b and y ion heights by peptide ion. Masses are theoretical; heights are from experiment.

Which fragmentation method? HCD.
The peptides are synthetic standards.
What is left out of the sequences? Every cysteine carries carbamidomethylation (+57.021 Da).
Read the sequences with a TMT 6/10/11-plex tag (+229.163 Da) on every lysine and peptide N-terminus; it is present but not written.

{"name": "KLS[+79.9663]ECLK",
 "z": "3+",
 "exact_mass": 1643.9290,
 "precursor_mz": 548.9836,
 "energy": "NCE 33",
 "mzs": [294.218, 350.760, 376.276, 434.259, 489.360, 498.780, 578.796, 587.428, 635.338, 649.390, 778.433],
 "intensities": [82, 94, 100, 25, 63, 27, 23, 14, 8, 70, 62],
 "annotation": ["b1++", "b2++", "y1", "b3++", "y2", "b4++", "b5++", "b1", "b6++", "y3", "y4"]}

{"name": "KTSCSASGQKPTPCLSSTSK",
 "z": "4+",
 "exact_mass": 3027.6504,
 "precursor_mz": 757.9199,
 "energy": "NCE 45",
 "mzs": [294.218, 344.742, 376.276, 388.258, 463.308, 468.273, 511.789, 547.307, 564.355, 574.997, 587.428, 590.823, 619.334, 641.031, 651.387, 673.382, 683.363, 688.476, 738.419, 832.476, 851.504, 861.992, 935.538, 961.043, 1011.534, 1022.570, 1093.608, 1108.587, 1180.640, 1237.661, 1306.687, 1365.720],
 "intensities": [13, 13, 86, 18, 87, 30, 48, 28, 57, 56, 33, 33, 19, 15, 63, 6, 35, 7, 100, 10, 43, 30, 12, 10, 24, 18, 21, 72, 19, 18, 28, 26],
 "annotation": ["b1++", "b2++", "y1", "b3++", "y2", "b4++", "b5++", "b6++", "y3", "b10+++", "b1", "b7++", "b8++", "b12+++", "y4", "b13+++", "b9++", "b2", "y5", "y11++", "y6", "b10++", "b4", "b12++", "y7", "b5", "b6", "y8", "b7", "b8", "y10", "b9"]}

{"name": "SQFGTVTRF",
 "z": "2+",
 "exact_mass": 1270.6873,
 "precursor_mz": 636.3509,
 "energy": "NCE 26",
 "mzs": [166.086, 317.202, 423.235, 445.261, 522.303, 553.811, 592.329, 649.351, 680.373, 750.398, 827.441, 849.467, 950.514, 955.500],
 "intensities": [7, 24, 5, 22, 10, 100, 17, 15, 20, 32, 17, 54, 24, 22],
 "annotation": ["y1", "b1", "y3", "b2", "y4", "b8++", "b3", "b4", "y6", "b5", "y7", "b6", "b7", "y8"]}

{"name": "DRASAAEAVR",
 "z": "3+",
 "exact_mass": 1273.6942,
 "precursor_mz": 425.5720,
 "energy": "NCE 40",
 "mzs": [175.119, 251.153, 274.187, 286.671, 345.224, 365.706, 401.224, 465.746, 474.267, 501.264, 545.304, 616.341, 703.373, 730.405, 774.410, 801.442, 930.484],
 "intensities": [100, 17, 5, 5, 22, 6, 23, 72, 21, 15, 25, 17, 18, 2, 11, 3, 14],
 "annotation": ["y1", "b2++", "y2", "b3++", "y3", "b5++", "b6++", "b7++", "y4", "b8++", "y5", "y6", "y7", "b5", "y8", "b6", "b7"]}

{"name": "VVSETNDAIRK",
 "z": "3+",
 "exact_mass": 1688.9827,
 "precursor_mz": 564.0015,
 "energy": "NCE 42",
 "mzs": [266.692, 323.234, 329.239, 358.753, 376.276, 416.266, 428.307, 515.339, 523.811, 532.377, 588.333, 631.849, 644.382, 657.864, 681.383, 716.498, 745.429, 831.525, 859.472, 945.568, 974.499, 1045.536, 1046.616, 1158.620, 1262.690, 1361.759],
 "intensities": [3, 3, 59, 100, 63, 5, 37, 63, 19, 3, 4, 20, 36, 4, 34, 7, 17, 3, 4, 4, 24, 7, 7, 3, 8, 6],
 "annotation": ["y2++", "y3++", "b1", "y4++", "y1", "y5++", "b2", "b3", "y7++", "y2", "y8++", "y9++", "b4", "b10++", "y10++", "y4", "b5", "y5", "b6", "y6", "b7", "b8", "y7", "b9", "y9", "y10"]}

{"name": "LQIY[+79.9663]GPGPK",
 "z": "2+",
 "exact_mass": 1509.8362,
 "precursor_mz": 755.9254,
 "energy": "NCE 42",
 "mzs": [343.254, 376.276, 471.313, 473.328, 530.350, 584.397, 627.403, 684.424, 827.427, 884.448, 927.454, 1038.522, 1040.538],
 "intensities": [64, 17, 100, 49, 15, 32, 49, 48, 17, 15, 16, 5, 2],
 "annotation": ["b1", "y1", "b2", "y2", "y3", "b3", "y4", "y5", "b4", "b5", "y6", "b7", "y7"]}

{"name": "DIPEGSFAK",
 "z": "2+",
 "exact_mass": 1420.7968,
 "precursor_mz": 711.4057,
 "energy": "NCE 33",
 "mzs": [345.197, 376.276, 447.313, 458.281, 482.769, 539.311, 555.334, 594.381, 681.413, 684.377, 738.435, 741.398, 828.430, 867.477, 964.530, 975.498, 1046.536, 1077.614],
 "intensities": [100, 21, 13, 88, 8, 4, 3, 8, 6, 12, 22, 3, 5, 6, 83, 4, 5, 12],
 "annotation": ["b1", "y1", "y2", "b2", "y7++", "y8++", "b3", "y3", "y4", "b4", "y5", "b5", "b6", "y6", "y7", "b7", "b8", "y8"]}

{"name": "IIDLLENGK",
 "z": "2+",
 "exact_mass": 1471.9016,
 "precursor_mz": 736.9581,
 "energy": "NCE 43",
 "mzs": [343.254, 376.276, 433.297, 456.338, 547.340, 571.365, 676.383, 684.449, 789.467, 797.533, 902.551, 926.576, 1017.578, 1040.619, 1130.662],
 "intensities": [99, 20, 29, 21, 29, 100, 18, 26, 12, 11, 11, 7, 8, 3, 6],
 "annotation": ["b1", "y1", "y2", "b2", "y3", "b3", "y4", "b4", "y5", "b5", "y6", "b6", "y7", "b7", "y8"]}

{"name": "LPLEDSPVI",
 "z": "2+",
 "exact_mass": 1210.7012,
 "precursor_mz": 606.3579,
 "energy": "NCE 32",
 "mzs": [132.102, 231.170, 328.223, 343.254, 415.255, 440.307, 553.391, 682.434, 797.461, 884.493, 1080.614],
 "intensities": [5, 4, 31, 24, 2, 2, 32, 21, 44, 100, 12],
 "annotation": ["y1", "y2", "y3", "b1", "y4", "b2", "b3", "b4", "b5", "b6", "b8"]}

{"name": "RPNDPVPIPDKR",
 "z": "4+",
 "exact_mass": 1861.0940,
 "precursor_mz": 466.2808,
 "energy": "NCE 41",
 "mzs": [175.119, 193.639, 266.692, 299.187, 356.701, 372.732, 386.271, 405.227, 429.274, 454.761, 477.800, 503.288, 527.335, 532.377, 559.830, 575.861, 597.367, 647.404, 665.869, 712.394, 744.457, 809.447, 857.541, 908.515, 954.593],
 "intensities": [17, 2, 100, 9, 90, 9, 4, 26, 2, 30, 31, 9, 3, 13, 3, 7, 4, 1, 2, 16, 11, 2, 1, 5, 10],
 "annotation": ["y1", "b1++", "y2++", "b3++", "b4++", "y4++", "b1", "b5++", "y5++", "b6++", "y6++", "b7++", "y7++", "y2", "b8++", "y8++", "b3", "y3", "b10++", "b4", "y4", "b5", "y5", "b6", "y6"]}